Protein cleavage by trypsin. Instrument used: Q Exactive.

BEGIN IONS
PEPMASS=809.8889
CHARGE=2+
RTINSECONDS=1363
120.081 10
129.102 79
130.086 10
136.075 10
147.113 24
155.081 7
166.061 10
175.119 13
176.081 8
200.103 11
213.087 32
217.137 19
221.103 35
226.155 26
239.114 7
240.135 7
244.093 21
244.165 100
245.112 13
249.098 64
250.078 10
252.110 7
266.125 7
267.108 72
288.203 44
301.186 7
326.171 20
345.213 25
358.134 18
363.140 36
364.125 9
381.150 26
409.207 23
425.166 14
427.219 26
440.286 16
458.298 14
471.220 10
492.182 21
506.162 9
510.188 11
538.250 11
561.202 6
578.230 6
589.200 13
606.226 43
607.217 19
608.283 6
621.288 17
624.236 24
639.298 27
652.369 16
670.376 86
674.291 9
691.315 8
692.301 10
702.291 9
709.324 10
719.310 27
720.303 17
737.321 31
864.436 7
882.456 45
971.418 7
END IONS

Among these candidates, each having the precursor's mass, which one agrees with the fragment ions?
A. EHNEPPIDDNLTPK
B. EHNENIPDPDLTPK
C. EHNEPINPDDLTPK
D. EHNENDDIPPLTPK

Pick B, EHNENIPDPDLTPK. b and y ions matched: 7 for A, 11 for B, 7 for C and 8 for D.

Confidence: 99%
Labelled peaks: 129.10 y1-H2O, 130.09 y1-NH3, 147.11 y1, 213.09 internal PD, 226.16 y2-H2O, 239.11 a2, 244.09 internal NE, 244.17 y2, 249.10 b2-H2O, 252.11 internal HN, 267.11 b2, 326.17 internal IPD, 345.21 y3, 358.13 internal NEN, 363.14 b3-H2O, 364.13 b3-NH3, 381.15 b3, 425.17 internal PDPD, 427.22 internal PDLT, 440.29 y4-H2O, 458.30 y4, 471.22 internal NENI, 492.18 b4-H2O, 510.19 b4, 538.25 internal PDPDL, 606.23 b5-H2O, 624.24 b5, 639.30 internal PDPDLT, 652.37 y6-H2O, 670.38 y6, 709.32 a6, 719.31 b6-H2O, 737.32 b6, 882.46 y8